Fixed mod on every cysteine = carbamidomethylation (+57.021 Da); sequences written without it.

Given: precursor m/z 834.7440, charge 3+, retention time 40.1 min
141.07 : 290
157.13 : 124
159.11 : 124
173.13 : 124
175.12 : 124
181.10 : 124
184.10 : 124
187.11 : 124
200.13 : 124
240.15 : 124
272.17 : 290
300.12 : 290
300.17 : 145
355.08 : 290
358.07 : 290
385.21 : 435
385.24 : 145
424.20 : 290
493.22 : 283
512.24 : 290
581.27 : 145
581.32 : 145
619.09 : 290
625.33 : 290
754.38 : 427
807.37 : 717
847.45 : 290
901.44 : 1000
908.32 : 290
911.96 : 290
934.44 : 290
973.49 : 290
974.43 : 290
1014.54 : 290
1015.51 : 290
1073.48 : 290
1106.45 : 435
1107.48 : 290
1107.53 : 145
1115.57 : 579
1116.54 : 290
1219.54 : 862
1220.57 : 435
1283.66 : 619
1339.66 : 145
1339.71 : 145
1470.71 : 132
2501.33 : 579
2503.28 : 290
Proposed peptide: WLESYQPSDIPATLFEISYSR
Confidence in the match: very strong
Modified residues: none | Precursor error: -0.5 ppm | Intensity explained: 39% | Cleavages seen: 10 of 20 | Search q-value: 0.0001 | Residues whose order the peaks leave open: W1-L2, E3-Q6, P7-I10, P11-A12, S18-S20
Identified fragments:
141.07 : 290 ?
157.13 : 124 ?
159.11 : 124 ?
173.13 : 124 ?
175.12 : 124 y1
181.10 : 124 ?
184.10 : 124 ?
187.11 : 124 ?
200.13 : 124 ?
240.15 : 124 ?
272.17 : 290 ?
300.12 : 290 ?
300.17 : 145 b2
355.08 : 290 ?
358.07 : 290 ?
385.21 : 435 ?
385.24 : 145 ?
424.20 : 290 ?
493.22 : 283 ?
512.24 : 290 y4
581.27 : 145 ?
581.32 : 145 ?
619.09 : 290 ?
625.33 : 290 y5
754.38 : 427 y6
807.37 : 717 b6
847.45 : 290 ?
901.44 : 1000 y7
908.32 : 290 ?
911.96 : 290 ?
934.44 : 290 ?
973.49 : 290 ?
974.43 : 290 b8-NH3
1014.54 : 290 y8
1015.51 : 290 ?
1073.48 : 290 ?
1106.45 : 435 ?
1107.48 : 290 ?
1107.53 : 145 ?
1115.57 : 579 y9
1116.54 : 290 ?
1219.54 : 862 b10
1220.57 : 435 ?
1283.66 : 619 y11
1339.66 : 145 ?
1339.71 : 145 ?
1470.71 : 132 b13-H2O
2501.33 : 579 ?
2503.28 : 290 ?

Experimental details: Sample details: organism: Schwanniomyces etchellsii; strain: CECT 11406; material: yeast cells. Cleaved with trypsin. The instrument was TripleTOF 6600+.